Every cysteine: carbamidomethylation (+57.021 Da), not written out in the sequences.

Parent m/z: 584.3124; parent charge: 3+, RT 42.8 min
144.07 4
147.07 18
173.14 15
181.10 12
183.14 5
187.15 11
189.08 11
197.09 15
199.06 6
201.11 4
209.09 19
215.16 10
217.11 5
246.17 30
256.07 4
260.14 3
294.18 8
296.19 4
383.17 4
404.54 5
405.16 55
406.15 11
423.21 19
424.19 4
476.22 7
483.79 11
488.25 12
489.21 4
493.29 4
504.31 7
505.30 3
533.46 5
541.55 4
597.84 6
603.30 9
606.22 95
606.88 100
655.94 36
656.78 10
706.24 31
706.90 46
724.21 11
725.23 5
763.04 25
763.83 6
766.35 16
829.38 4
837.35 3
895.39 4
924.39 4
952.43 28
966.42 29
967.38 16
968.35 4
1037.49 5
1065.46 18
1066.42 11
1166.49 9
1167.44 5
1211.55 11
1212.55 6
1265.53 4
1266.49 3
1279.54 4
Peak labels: 147.07 y(1), 199.06 a(2), 209.09 b(2)-H2O, 246.17 y(2), 423.21 b(4)-H2O, 424.19 b(4)-H2O 13C, 488.25 y(4), 489.21 y(4) 13C, 493.29 y(8)(2+), 603.30 y(5), 606.22 y(10)(2+), 655.94 y(11)(2+), 706.24 y(12)(2+), 763.04 y(13)(2+), 766.35 b(7), 829.38 y(7), 1211.55 y(10), 1212.55 y(10) 13C
Candidate peptides:
* EPITVPERPEDLEVK - 0.99
Mods: none; Error: +0.3 ppm; Bonds covered: 10 of 14; Protein match: Titin (TTN, Q8WZ42); Organism: Homo sapiens; Observed mass: 1749.915 Da

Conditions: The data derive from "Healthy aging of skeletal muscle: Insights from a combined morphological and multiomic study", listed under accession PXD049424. The sample material stems from Homo sapiens. The sample: material: skeletal muscle biopsy; clinical group: healthy (no neuromuscular disorder); extract: whole tissue protein lysate, tryptic digest. Proteolysis was carried out with trypsin. The spectra come from Orbitrap Fusion Lumos, and fragmentation was by HCD. Low-resolution MS/MS; allow 0.5 m/z on fragment masses.